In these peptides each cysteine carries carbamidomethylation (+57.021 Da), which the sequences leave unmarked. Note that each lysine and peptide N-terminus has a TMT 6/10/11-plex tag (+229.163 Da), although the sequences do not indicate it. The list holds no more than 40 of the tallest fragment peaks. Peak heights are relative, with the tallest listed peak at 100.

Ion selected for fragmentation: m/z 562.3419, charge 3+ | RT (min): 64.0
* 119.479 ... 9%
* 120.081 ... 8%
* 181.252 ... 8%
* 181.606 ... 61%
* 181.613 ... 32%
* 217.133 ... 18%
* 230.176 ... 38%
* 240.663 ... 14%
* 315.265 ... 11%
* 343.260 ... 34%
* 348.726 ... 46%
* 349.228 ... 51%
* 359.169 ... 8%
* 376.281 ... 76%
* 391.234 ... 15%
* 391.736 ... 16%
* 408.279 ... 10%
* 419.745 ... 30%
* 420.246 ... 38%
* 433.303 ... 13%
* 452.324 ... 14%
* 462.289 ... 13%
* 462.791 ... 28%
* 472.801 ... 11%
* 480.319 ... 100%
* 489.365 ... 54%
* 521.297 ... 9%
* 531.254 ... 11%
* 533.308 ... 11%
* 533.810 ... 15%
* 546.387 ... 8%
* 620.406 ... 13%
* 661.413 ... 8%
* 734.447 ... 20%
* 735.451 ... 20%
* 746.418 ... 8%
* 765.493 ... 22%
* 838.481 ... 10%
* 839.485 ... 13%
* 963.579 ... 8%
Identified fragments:
m/z 376.281: y1 +K
m/z 489.365: y2 +I
m/z 620.406: y3 +M
m/z 734.447: y4 +N
m/z 343.260: b1 +L
m/z 480.319: b2 +H
m/z 240.663: b2(2+)
m/z 391.234: b5(2+) +PFG
m/z 838.481: b6 +G
m/z 419.745: b6(2+)
m/z 533.308: b8(2+) +IN
m/z 315.265: a1
m/z 452.324: a2
m/z 120.081: F immonium
m/z 391.736: b5(2+) M+1
Interpretation: LHPFGGINMIK
Probability: 99%
Lower-ranked matches: none
PTMs: only the fixed ones
Formula: C73[13C]8H131N17[15N]2O17S
Error: +8.2 ppm
Explained intensity: 46%
From protein: PFL-like enzyme TdcE (tdcE, P42632)
Protein's organism: Escherichia coli
Measured neutral mass: 1684.004 Da

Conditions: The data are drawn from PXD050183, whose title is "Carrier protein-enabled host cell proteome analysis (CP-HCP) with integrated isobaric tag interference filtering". The specimen is from Escherichia coli. Sample details: strain: DH5-alpha; material: cell lysate digest; medium: LB broth. Digestion enzyme: trypsin. The fragmentation method was HCD, and the measurements were made on Orbitrap Fusion.